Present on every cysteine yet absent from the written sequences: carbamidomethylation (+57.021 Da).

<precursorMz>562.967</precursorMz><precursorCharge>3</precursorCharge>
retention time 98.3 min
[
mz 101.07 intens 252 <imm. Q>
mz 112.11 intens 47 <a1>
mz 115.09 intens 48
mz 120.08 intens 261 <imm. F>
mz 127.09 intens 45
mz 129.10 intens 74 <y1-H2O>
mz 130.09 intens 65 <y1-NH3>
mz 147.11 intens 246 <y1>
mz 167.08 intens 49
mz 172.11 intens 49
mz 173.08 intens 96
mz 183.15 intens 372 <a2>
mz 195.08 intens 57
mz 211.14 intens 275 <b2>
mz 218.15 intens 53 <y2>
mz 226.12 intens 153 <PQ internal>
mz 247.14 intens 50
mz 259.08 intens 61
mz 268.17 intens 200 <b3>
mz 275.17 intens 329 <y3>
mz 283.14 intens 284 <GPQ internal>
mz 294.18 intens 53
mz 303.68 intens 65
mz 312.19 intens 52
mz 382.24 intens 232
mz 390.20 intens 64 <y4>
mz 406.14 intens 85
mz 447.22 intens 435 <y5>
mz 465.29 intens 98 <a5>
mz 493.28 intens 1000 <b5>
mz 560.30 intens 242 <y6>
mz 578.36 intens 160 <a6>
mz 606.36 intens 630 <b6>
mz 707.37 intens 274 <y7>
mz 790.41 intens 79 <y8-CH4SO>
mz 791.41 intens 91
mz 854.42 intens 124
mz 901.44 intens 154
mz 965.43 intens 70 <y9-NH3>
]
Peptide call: (+26.02)-LAGPQLVQM(+15.99)FIGDGAK
Est. probability: 0.90
Also possible: n/a
Modified residues: an acetaldehyde adduct on the N-terminus and oxidation on M9; Theoretical neutral mass: 1685.8811 Da; Share of listed intensity explained: 81%; Backbone bonds with an ion: 11 of 15; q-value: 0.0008; Protein: 26S proteasome regulatory subunit 6A (PSMC3, P17980); Protein positions: 251-266; Species: Homo sapiens; Neutral mass: 1685.879 Da; Order not shown by the fragments: L1-A2, P4-Q5, V7-M9

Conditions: Material from Homo sapiens was analysed. Sample details: strain: HCT116; material: cells; genotype: PSMD6-EGFP-3xFLAG knock-in (homozygous); treatment: formaldehyde cross-linking 0.2%; extract: anti-FLAG pull-down, FLAG peptide elution. Enzyme used for proteolysis: trypsin. Mass spectrometer: Q Exactive. Fragmentation method: HCD.